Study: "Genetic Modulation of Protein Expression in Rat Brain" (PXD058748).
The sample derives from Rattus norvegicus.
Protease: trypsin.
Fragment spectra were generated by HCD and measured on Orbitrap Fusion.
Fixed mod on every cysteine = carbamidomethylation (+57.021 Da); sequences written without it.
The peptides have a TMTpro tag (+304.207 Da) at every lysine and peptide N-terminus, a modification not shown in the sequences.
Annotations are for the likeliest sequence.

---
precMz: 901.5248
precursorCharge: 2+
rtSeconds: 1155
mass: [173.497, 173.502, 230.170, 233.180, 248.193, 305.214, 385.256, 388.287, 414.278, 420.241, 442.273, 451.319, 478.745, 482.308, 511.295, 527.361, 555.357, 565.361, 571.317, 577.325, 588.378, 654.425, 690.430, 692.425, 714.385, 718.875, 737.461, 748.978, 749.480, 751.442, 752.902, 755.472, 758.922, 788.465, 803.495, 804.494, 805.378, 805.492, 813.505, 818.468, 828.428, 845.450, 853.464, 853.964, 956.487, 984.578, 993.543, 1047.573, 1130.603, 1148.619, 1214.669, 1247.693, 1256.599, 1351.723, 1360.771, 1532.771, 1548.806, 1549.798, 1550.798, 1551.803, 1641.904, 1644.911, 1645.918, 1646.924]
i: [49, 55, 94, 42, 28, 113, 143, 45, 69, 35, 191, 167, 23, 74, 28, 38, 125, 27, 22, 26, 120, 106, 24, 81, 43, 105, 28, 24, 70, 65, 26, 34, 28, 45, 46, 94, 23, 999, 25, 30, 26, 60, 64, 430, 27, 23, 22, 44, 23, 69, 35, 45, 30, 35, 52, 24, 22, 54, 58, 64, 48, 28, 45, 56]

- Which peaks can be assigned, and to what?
  305.214 = whole tag | 414.278 = a1 | 442.273 = b1 | 451.319 = y1 | 527.361 = a2 | 555.357 = b2 | 588.378 = y2 | 654.425 = b3 | 737.461 = b4-18 | 755.472 = b4 | 818.468 = y4 | 984.578 = b6 | 1047.573 = y6 | 1130.603 = y7-18 | 1148.619 = y7 | 1214.669 = b8 | 1247.693 = y8 | 1351.723 = b9 | 1360.771 = y9

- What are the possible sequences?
  HLVTTQTEHK
How sure: very strong, 99%

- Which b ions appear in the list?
  b1, b2, b3, b4, b6, b8 and b9.

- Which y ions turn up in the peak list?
  y1, y2, y4, y6, y7, y8 and y9.

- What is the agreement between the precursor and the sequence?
  Computed m/z 901.5244, giving +0.4 ppm error.

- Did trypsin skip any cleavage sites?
  There are none.